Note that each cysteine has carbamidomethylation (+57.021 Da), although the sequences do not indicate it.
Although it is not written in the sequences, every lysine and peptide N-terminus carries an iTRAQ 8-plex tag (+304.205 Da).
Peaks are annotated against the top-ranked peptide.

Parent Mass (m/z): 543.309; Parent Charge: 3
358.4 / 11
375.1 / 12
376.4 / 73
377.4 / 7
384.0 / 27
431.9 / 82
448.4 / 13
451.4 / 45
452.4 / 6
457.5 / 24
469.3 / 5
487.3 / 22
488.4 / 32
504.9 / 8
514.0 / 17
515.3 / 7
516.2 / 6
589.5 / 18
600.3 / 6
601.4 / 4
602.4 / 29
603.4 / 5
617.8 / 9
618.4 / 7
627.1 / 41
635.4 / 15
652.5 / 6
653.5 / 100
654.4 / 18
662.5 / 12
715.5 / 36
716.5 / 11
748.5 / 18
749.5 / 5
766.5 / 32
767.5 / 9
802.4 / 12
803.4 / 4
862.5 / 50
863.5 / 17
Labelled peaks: y3+ = 653.5; b5++ = 431.9; b1+ = 376.4; b5+ = 862.5; y1+ = 451.4; y8++ = 627.1; b4+ = 715.5; y4+ = 766.5; b6++ = 488.4; b3+ = 602.4; y4++ = 384.0; y5++ = 457.5; y4-H2O+ = 748.5; y3+ isotope = 654.4; b8++ = 589.5; b5+ isotope = 863.5; y6++ = 514.0; y3-H2O+ = 635.4; y5-H2O++ = 448.4; b4++ = 358.4; b4+ isotope = 716.5; y4+ isotope = 767.5; y6-H2O++ = 504.9; b1+ isotope = 377.4; y1+ isotope = 452.4; b3+ isotope = 603.4
Likeliest peptide: APEIM(ox)LN(deam)SK (95%)
Chemical formula: C57[13C]14H122N16[15N]2O22S | Share of listed intensity explained: 86% | Cleavages seen: 6 of 8 | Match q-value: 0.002 | Residues the ladder does not order: P2-E3, N7-S8

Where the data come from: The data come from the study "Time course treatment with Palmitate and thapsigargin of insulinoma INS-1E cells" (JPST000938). Sample: Rattus rattus. Sample details: material: INS-1E insulinoma cells; strain: INS-1E. Protease used: trypsin. Data were collected with CID fragmentation on LTQ Orbitrap Velos. Fragment masses are of low resolution, good to about 0.5 m/z.